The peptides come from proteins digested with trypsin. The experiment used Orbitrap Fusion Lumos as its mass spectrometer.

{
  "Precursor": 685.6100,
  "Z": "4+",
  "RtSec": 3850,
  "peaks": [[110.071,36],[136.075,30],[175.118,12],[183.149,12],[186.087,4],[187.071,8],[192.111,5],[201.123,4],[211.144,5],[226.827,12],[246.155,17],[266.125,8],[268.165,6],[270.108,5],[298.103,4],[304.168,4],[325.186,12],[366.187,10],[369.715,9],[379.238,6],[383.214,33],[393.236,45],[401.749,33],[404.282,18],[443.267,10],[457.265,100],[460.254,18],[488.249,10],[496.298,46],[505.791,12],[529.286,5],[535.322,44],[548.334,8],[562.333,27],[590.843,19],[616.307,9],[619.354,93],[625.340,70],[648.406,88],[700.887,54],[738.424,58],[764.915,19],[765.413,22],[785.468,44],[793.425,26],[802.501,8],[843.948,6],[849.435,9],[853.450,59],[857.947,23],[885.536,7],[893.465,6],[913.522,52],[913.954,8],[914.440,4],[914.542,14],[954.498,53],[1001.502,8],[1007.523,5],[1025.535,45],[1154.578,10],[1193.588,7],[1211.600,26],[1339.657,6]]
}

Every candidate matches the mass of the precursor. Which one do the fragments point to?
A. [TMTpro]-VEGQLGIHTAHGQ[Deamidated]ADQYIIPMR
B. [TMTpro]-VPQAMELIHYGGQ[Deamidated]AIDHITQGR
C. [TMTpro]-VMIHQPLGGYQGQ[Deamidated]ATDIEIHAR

Choice C, [TMTpro]-VMIHQPLGGYQGQ[Deamidated]ATDIEIHAR.

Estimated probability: 99%
Ions assigned: 457.265 is b5 2+; 619.354 is b9 2+; 648.406 is b3; 625.340 is y5; 853.450 is y7; 738.424 is y6; 700.887 is b10 2+; 954.498 is y8; 913.522 is b5; 496.298 is y4; 1025.535 is y9; 393.236 is b4 2+; 535.322 is b2; 785.468 is b4; 110.071 is Imm-H; 383.214 is y3; 136.075 is Imm-Y; 562.333 is b7 2+; 1211.600 is y11; 793.425 is b12 2+; 857.947 is b13 2+; 765.413 is b11 2+ M+1; 764.915 is b11 2+; 590.843 is b8 2+; 404.282 is b1; 246.155 is y2; 175.118 is y1; 325.186 is PLGG internal; 505.791 is b6 2+; 183.149 is PL-CO internal; 366.187 is y3-NH3; 488.249 is PLGGY internal; 1154.578 is y10; 616.307 is PLGGYQ internal; 369.715 is y6 2+; 849.435 is b13-NH3 2+; 1001.502 is b16 2+; 913.954 is y17 2+; 187.071 is GQ[Deamidated] internal; 266.125 is HQ internal; 1193.588 is y11-H2O; 1339.657 is y12; 893.465 is b14 2+; 268.165 is PLG internal; 211.144 is PL internal; 192.111 is y3 2+; 1007.523 is y9-H2O; 186.087 is QG internal; 304.168 is y5-H2O 2+